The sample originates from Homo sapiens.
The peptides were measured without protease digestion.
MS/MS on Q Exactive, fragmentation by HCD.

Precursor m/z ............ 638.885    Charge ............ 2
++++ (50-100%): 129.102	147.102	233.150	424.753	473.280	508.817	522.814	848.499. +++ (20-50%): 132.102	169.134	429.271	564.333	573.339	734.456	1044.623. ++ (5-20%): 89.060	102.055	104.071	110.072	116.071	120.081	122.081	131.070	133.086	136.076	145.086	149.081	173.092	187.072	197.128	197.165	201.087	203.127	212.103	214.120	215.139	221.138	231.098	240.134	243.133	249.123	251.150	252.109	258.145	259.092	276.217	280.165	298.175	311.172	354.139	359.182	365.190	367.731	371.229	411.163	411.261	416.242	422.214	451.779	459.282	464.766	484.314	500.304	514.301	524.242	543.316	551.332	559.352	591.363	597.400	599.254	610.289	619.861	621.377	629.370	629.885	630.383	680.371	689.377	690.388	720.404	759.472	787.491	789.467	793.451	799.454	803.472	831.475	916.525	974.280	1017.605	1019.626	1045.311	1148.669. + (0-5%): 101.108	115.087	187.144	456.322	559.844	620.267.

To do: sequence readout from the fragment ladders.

The uncharged mass of the precursor at m/z 638.885 (2+) is 1275.755 Da.

Reading from the C-terminal end, the y series starts at water plus a proton (19.018):
y1 132.102: +113.084 = L/I
y2 233.150: +101.048 = T
y4 429.271: +196.121 = a gap consistent with P + V
y5 543.316: +114.045 = N
y6 680.371: +137.055 = H
y7 793.451: +113.080 = L/I
y9 1019.626: +226.175 = perhaps L/I + L/I
y10 1148.669: +129.043 = E
The gap from the last y ion to the whole peptide (MH+) is 128.09, which corresponds to K

b ladder, read from the N-terminal end, beginning with a proton (1.007):
b2 258.145: +257.138 = a gap consistent with E + K, or R + T
b3 371.229: +113.084 = L/I
b4 484.314: +113.085 = L/I
b5 597.400: +113.086 = L/I
b6 734.456: +137.056 = H
b7 848.499: +114.043 = N
b9 1044.623: +196.124 = a gap consistent with P + V
From: last b ion; to: whole peptide (MH+ - H2O); difference: 214.13 = a gap consistent with L/I + T

These singly charged ions give only part of the sequence: KELLLHN<gap 196.124>TL. Read L as L or I.

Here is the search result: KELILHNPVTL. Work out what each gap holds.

Gap 196.124 -> PV (196.121)
Whole peptide: calculated 1275.755 Da, measured 1275.755.

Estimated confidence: confident
Explained peaks: y1 (132.10); y2 (233.15); y4 (429.27); y5 (543.32); y6 (680.37); y7 (793.45); y9 (1019.63); y10 (1148.67); b2 (258.15); b3 (371.23); b4 (484.31); b5 (597.40); b6 (734.46); b6 2+ (367.73); b7 (848.50); b7 2+ (424.75); b8 2+ (473.28); b9 (1044.62); b9 2+ (522.81); b10 2+ (573.34); y2-H2O (215.14); y4-H2O (411.26); b2-H2O (240.13); b7-NH3 (831.48); b7-NH3 2+ (416.24); b8-NH3 2+ (464.77); b9-NH3 2+ (514.30); b10-H2O 2+ (564.33); a1 (101.11); a4 (456.32); precursor-H2O 2+ (629.89); int(PV-CO) (169.13); int(PV) (197.13); int(NP) (212.10); int(EL) (243.13); int(LH) (251.15); int(HN) (252.11); int(PVT-H2O) (280.17); int(PVT) (298.18); int(NPV) (311.17); int(LHN) (365.19); imm(E) (102.06); imm(H) (110.07); precursor-H2O 2+ isotope (630.38)